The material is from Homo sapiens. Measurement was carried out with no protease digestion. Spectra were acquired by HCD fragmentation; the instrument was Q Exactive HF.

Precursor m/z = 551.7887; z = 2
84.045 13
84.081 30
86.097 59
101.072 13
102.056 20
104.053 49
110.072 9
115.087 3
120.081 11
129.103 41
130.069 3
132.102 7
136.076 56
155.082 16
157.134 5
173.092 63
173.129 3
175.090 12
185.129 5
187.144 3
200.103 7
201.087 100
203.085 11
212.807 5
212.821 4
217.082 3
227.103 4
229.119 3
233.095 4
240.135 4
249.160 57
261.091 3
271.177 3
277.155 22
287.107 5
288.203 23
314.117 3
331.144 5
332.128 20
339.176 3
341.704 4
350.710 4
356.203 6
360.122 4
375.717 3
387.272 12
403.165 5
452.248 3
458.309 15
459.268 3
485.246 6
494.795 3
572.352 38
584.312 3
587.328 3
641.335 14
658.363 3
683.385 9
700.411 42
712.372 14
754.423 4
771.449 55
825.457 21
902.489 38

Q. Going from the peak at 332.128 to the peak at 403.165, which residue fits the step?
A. The match is alanine (A): gap 71.037, residue mass 71.037.

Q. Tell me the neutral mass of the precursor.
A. It comes to 1101.563 Da, via (m/z − 1.00728) × 2.

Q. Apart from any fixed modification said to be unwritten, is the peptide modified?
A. No.

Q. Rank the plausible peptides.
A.
1. AEMAQNAVRL	99%

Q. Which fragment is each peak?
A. imm E-H2O at 84.05 | imm L/I at 86.10 | imm Q at 101.07 | imm E at 102.06 | imm M at 104.05 | y1 at 132.10 | a2 at 173.09 | internal MA-CO at 175.09 | internal AQ at 200.10 | b2 at 201.09 | internal MA at 203.09 | internal EM-CO at 233.10 | internal EM at 261.09 | y2-NH3 at 271.18 | y2 at 288.20 | b3-H2O at 314.12 | internal MAQ at 331.14 | b3 at 332.13 | y6++ at 350.71 | y3 at 387.27 | b4 at 403.17 | y4 at 458.31 | y5 at 572.35 | y6-NH3 at 683.39 | y6 at 700.41 | y7-NH3 at 754.42 | y7 at 771.45 | y8 at 902.49

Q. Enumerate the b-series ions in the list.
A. b2, b3 and b4.